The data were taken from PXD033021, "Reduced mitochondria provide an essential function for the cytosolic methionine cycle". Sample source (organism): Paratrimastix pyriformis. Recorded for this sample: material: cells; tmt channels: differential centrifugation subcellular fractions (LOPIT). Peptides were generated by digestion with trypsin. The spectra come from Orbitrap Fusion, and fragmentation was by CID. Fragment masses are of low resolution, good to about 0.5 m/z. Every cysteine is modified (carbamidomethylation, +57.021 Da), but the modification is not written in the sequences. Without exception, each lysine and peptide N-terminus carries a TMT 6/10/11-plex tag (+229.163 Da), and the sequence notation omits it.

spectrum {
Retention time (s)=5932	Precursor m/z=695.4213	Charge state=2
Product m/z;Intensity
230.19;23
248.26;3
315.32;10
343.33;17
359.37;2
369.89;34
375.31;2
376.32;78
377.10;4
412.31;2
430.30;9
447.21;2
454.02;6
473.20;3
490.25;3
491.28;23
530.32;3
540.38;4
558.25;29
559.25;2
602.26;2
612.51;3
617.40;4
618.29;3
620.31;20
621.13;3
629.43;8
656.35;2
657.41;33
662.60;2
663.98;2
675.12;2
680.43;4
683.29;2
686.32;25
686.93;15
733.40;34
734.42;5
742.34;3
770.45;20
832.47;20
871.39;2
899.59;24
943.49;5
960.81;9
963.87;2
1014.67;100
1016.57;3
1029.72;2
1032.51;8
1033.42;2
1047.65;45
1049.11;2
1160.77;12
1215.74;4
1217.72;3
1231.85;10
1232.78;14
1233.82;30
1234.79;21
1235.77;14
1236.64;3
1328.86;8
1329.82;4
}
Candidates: {"LSQVLEDK": 0.99}
PTMs: only the fixed ones
Calculated mass: 1388.8281 Da
Precursor error: -0.0 ppm
Intensity explained: 66%
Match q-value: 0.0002
Protein: RBR-type E3 ubiquitin transferase (PAPYR_625, A0ABQ8V0M3)
Assignments: 315.32 = a1; 343.33 = b1; 376.32 = y1; 412.31 = b2-18; 430.30 = b2; 473.20 = y2-18; 491.28 = y2; 530.32 = a3; 540.38 = b3-18; 558.25 = b3; 559.25 = b3 13C; 602.26 = y3-18; 620.31 = y3; 621.13 = y3 13C; 629.43 = a4; 657.41 = b4; 686.32 = parent-18(2+); 733.40 = y4; 734.42 = y4 13C; 770.45 = b5; 832.47 = y5; 899.59 = b6; 943.49 = y6-17; 1014.67 = b7; 1029.72 = y7-18; 1047.65 = y7